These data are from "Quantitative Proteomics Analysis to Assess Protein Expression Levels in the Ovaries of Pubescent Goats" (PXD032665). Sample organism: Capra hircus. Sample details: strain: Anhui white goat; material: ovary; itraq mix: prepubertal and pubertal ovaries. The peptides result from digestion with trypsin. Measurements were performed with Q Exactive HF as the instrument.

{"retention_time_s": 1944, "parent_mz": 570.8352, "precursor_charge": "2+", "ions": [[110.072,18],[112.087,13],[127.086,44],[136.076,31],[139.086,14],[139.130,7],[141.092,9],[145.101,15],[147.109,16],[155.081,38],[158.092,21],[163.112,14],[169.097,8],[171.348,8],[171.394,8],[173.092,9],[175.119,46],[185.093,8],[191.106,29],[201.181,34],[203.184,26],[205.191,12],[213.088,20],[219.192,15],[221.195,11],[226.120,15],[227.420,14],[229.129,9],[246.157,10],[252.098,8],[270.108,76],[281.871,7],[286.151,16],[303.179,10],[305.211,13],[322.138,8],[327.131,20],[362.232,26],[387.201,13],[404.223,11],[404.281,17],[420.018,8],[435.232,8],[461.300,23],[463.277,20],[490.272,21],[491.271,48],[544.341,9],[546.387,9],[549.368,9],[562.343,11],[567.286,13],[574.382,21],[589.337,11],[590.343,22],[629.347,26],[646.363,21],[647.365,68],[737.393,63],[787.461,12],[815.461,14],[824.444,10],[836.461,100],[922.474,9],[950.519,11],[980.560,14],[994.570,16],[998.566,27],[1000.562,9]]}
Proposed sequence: [+304.2054]-VGIYTGAR
Estimated probability: 99%
Alternatives: none
Chemical formula: C44[13C]7H85N14[15N]O14; Monoisotopic mass: 1139.6606 Da; Matched intensity: 25%; Bond coverage: 7 of 7; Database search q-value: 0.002; Precursor neutral mass: 1139.656 Da
Assignments: 737.393 (y7), 175.119 (y1), 136.076 (Y immonium), 461.300 (b2), 158.092 (y1-NH3), 574.382 (b3), 404.281 (b1), 286.151 (y3-NH3), 305.211 (cleaved tag), 387.201 (y4-NH3), 567.286 (y5), 112.087 (R-NH3 immonium), 404.223 (y4), 303.179 (y3), 246.157 (y2), 229.129 (y2-NH3), 546.387 (a3), 322.138 (int. YTG)